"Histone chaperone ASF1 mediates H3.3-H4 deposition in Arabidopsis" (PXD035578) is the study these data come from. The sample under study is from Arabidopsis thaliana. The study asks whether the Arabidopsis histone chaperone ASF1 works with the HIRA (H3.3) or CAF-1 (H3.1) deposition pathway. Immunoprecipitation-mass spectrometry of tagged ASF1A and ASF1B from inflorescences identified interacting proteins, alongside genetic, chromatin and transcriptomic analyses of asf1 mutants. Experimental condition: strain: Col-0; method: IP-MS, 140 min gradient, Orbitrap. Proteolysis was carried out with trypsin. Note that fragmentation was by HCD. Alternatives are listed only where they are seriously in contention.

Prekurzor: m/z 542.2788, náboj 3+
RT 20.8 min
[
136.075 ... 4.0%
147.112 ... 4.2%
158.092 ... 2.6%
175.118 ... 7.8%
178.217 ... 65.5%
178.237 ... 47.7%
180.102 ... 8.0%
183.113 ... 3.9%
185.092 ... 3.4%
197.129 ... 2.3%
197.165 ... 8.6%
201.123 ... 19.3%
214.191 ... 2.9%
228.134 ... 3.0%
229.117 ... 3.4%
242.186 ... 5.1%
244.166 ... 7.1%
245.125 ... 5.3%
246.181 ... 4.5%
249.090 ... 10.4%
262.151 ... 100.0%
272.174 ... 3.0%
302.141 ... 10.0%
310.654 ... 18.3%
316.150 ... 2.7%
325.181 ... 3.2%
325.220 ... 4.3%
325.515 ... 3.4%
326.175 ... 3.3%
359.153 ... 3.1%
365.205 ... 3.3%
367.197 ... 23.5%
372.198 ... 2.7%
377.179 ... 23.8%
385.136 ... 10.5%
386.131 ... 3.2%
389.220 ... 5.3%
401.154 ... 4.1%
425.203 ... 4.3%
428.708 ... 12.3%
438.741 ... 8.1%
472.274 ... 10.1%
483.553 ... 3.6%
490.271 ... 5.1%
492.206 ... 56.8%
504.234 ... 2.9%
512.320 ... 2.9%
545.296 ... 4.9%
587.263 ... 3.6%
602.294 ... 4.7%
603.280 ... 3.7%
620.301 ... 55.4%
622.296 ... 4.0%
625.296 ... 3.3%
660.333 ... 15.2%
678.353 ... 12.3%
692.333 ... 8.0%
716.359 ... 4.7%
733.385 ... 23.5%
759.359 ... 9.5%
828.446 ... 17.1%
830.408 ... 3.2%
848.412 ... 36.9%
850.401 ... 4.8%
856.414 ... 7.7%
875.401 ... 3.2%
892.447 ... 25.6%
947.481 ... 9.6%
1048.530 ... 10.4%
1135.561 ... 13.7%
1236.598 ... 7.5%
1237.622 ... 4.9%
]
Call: KIM[Oxidation]TSTVDIKDDSR
Match confidence: very strong, 99%
Calculated monoisotopic mass: 1623.8138 Da | Mass error: +0.5 ppm | Matched intensity: 64% | Protein's organism: Arabidopsis thaliana | Precursor neutral mass: 1623.815 Da
Ions assigned:
  158.092 y1-NH3
  175.118 y1
  183.113 TV-H2O internal
  201.123 TV internal
  214.191 a2
  229.117 DI internal
  242.186 b2
  245.125 y2-NH3
  249.090 M[Oxidation]T internal
  262.151 y2
  302.141 y5-NH3++
  310.654 y5++
  316.150 TVD internal
  367.197 y6++
  372.198 b3-NH3
  377.179 y3
  389.220 b3
  490.271 b4
  492.206 y4
  602.294 y5-H2O
  603.280 y5-NH3
  620.301 y5
  678.353 b6
  692.333 y12++
  716.359 y6-NH3
  733.385 y6
  828.446 b8-CH4SO
  830.408 y7-H2O
  848.412 y7
  892.447 b8
  947.481 y8
  1048.530 y9
  1135.561 y10
  1236.598 y11